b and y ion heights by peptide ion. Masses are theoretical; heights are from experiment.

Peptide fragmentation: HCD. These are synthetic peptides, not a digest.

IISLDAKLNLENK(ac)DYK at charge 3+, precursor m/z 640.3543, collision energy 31
147.113 / 70 "y1"
227.175 / 240 "b2"
310.176 / 270 "y2"
314.207 / 40 "b3"
425.203 / 90 "y3"
595.309 / 60 "y4"
653.854 / 140 "y10++"
689.372 / 250 "y11++"
709.352 / 150 "y5"
741.451 / 20 "b7"
746.886 / 210 "y12++"
803.428 / 110 "y13++"
846.944 / 1000 "y14++"
903.486 / 190 "y15++"
951.478 / 160 "y7"
968.578 / 20 "b9"
1065.521 / 370 "y8"
1178.605 / 450 "y9"
1306.700 / 80 "y10"
1492.764 / 40 "y12"

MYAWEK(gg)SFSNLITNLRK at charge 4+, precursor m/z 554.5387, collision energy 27
147.113 / 50 "y1"
295.111 / 360 "b2"
316.198 / 70 "y5++"
366.148 / 220 "b3"
372.740 / 70 "y6++"
416.298 / 30 "y3"
429.282 / 40 "y7++"
462.208 / 40 "b6++"
486.303 / 70 "y8++"
512.295 / 140 "y12+++"
529.819 / 290 "y9++"
552.228 / 70 "b4"
555.309 / 500 "y13+++"
603.354 / 480 "y10++"
617.336 / 570 "y14+++"
631.389 / 740 "y5"
641.015 / 1000 "y15+++"
646.870 / 950 "y11++"
679.795 / 20 "b10++"
681.270 / 100 "b5"
695.369 / 820 "y16+++"
736.337 / 50 "b11++"
744.473 / 320 "y6"
767.939 / 280 "y12++"
832.460 / 380 "y13++"
857.557 / 50 "y7"
925.500 / 180 "y14++"
961.018 / 30 "y15++"
971.600 / 40 "y8"
1010.440 / 20 "b7"
1058.632 / 30 "y9"

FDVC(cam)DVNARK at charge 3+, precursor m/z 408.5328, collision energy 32
147.113 / 90 "y1"
244.651 / 50 "y4++"
263.103 / 470 "b2"
294.185 / 140 "y5++"
303.214 / 100 "y2"
351.698 / 70 "y6++"
362.171 / 100 "b3"
374.251 / 310 "y3"
431.714 / 1000 "y7++"
481.248 / 220 "y8++"
488.294 / 960 "y4"
522.202 / 20 "b4"
538.761 / 150 "y9++"
587.362 / 640 "y5"
637.229 / 30 "b5"
702.389 / 770 "y6"
862.420 / 760 "y7"

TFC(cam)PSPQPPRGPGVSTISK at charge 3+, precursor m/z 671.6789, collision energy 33
147.113 / 70 "y1"
234.145 / 240 "y2"
249.123 / 280 "b2"
347.229 / 40 "y3"
409.154 / 130 "b3"
448.277 / 20 "y4"
535.309 / 50 "y5"
598.343 / 410 "y12++"
662.373 / 40 "y13++"
710.899 / 680 "y14++"
754.415 / 340 "y15++"
802.941 / 1000 "y16++"
845.473 / 20 "y9"
882.957 / 280 "y17++"
1098.627 / 20 "y11"
1195.679 / 300 "y12"
1323.738 / 10 "y13"
1420.791 / 40 "y14"

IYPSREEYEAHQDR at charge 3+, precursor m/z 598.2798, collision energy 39
175.119 / 480 "y1"
277.155 / 20 "b2"
278.135 / 110 "y4++"
290.146 / 60 "y2"
313.654 / 50 "y5++"
418.204 / 180 "y3"
555.263 / 210 "y4"
626.300 / 230 "y5"
666.800 / 30 "y10++"
710.316 / 60 "y11++"
755.343 / 100 "y6"
758.842 / 1000 "y12++"
840.374 / 180 "y13++"
918.406 / 120 "y7"
1047.449 / 70 "y8"
1167.532 / 20 "b9"
1176.492 / 100 "y9"

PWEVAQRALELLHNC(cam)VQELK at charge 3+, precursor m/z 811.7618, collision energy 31
147.113 / 600 "y1"
260.197 / 800 "y2"
284.139 / 800 "b2"
389.239 / 200 "y3"
413.182 / 600 "b3"
469.746 / 200 "b8++"
512.250 / 100 "b4"
514.253 / 900 "y8++"
517.298 / 200 "y4"
526.288 / 200 "b9++"
570.795 / 200 "y9++"
590.809 / 900 "b10++"
616.366 / 100 "y5"
627.337 / 200 "y10++"
647.351 / 600 "b11++"
772.423 / 300 "b13++"
776.397 / 300 "y6"
829.444 / 200 "b14++"
890.440 / 800 "y7"
909.459 / 200 "b15++"
938.484 / 100 "b8"
958.994 / 400 "b16++"
961.517 / 300 "y16++"
1011.052 / 500 "y17++"
1023.023 / 400 "b17++"
1027.499 / 700 "y8"
1051.568 / 100 "b9"
1075.573 / 1000 "y18++"
1087.544 / 1000 "b18++"
1140.583 / 200 "y9"
1144.086 / 300 "b19++"
1168.613 / 500 "y19++"
1180.611 / 400 "b10"
1293.695 / 300 "b11"
1406.779 / 500 "b12"

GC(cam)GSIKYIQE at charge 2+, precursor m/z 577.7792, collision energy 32
148.060 / 643 "y1"
218.059 / 690 "b2"
275.081 / 131 "b3"
276.119 / 488 "y2"
362.113 / 179 "b4"
389.203 / 131 "y3"
475.197 / 262 "b5"
603.292 / 190 "b6"
680.361 / 381 "y5"
766.355 / 1000 "b7"
793.445 / 202 "y6"
879.439 / 750 "b8"
937.499 / 655 "y8"
1007.498 / 143 "b9"